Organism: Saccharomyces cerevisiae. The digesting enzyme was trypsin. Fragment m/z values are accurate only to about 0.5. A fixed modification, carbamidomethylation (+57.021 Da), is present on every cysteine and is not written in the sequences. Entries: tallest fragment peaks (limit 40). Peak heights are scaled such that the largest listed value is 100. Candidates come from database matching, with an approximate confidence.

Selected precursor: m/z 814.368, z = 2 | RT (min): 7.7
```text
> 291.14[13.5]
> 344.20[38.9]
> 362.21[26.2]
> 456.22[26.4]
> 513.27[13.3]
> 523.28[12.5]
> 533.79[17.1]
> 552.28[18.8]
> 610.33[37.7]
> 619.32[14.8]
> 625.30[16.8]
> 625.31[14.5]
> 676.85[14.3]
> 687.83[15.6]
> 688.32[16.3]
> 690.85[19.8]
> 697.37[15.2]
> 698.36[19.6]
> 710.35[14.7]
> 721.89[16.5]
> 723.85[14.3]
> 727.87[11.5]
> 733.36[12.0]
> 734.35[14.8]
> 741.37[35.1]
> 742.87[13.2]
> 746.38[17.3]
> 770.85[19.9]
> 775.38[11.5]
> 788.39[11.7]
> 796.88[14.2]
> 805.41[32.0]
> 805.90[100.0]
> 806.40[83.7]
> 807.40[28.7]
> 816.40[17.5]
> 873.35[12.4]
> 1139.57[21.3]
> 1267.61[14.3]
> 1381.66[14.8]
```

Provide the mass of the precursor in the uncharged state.
It is 1626.721 Da, since (m/z − 1.00728) × 2 gives that value.

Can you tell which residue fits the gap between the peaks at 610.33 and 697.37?
A residue mass of 87.03, that of serine (S), matches the observed gap of 87.04.

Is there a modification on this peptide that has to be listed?
Nope.

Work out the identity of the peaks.
- 362.21: y3
- 619.32: y6
- 733.36: y7
- 770.85: y15^2
- 523.28: b5
- 610.33: b6
- 697.37: b7
- 533.79: b11^2
- 690.85: b14^2
- 741.37: b15^2
- 344.20: y3-18
- 816.40: y8-18
- 805.41: precursor-18^2

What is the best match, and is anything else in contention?
SNAHLSSPTNGAENTQ
ID confidence: 0.99
Lower-ranked matches: none found